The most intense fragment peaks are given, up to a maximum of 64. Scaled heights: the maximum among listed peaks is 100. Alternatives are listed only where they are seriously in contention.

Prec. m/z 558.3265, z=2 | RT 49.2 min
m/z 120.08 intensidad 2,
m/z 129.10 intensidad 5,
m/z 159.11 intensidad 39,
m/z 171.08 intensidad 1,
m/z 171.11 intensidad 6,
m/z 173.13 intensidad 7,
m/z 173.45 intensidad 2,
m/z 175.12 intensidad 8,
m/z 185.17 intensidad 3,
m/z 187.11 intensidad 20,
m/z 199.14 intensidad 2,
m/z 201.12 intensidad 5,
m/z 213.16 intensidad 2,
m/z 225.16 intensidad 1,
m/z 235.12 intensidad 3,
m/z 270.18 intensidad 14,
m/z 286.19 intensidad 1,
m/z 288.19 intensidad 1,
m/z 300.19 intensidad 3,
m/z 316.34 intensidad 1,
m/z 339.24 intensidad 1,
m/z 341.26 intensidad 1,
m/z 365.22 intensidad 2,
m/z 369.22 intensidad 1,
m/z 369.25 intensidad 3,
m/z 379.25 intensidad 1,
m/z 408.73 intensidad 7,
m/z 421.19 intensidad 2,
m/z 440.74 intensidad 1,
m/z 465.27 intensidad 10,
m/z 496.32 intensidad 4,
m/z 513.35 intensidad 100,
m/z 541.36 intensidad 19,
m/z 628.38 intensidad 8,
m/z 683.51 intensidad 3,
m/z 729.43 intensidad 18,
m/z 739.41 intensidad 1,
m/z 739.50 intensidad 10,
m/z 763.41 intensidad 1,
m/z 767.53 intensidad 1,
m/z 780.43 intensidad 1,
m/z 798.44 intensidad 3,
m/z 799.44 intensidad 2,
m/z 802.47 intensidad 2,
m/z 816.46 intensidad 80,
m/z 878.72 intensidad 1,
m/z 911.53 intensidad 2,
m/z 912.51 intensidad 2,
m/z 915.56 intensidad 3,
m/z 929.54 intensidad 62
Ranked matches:
1. SVISTDPLKR (confidence 0.99)
Precursor mass error: +3.4 ppm
Share of listed intensity explained: 81%
Backbone bonds with an ion: 6 of 9
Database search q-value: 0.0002
Protein: Fanconi anemia group A protein (FANCA, O15360)
Protein positions: 309-318
Species: Homo sapiens
Measured neutral mass: 1114.638 Da
Fragment assignments: 175.12 [y1]; 513.35 [y4]; 628.38 [y5]; 729.43 [y6]; 365.22 [y6 2+]; 816.46 [y7]; 408.73 [y7 2+]; 929.54 [y8]; 465.27 [y8 2+]; 187.11 [b2]; 300.19 [b3]; 286.19 [y2-NH3]; 496.32 [y4-NH3]; 798.44 [y7-H2O]; 799.44 [y7-NH3]; 911.53 [y8-H2O]; 912.51 [y8-NH3]; 369.22 [b4-H2O]; 159.11 [a2]; 173.13 [internal IS-CO]; 185.17 [internal VI-CO]; 201.12 [internal IS]; 213.16 [internal VI]; 339.24 [internal PLK]

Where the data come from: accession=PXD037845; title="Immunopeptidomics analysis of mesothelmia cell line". The sample was sourced from Homo sapiens. A protease was not used on the sample before the peptides were measured. Run on Orbitrap Fusion.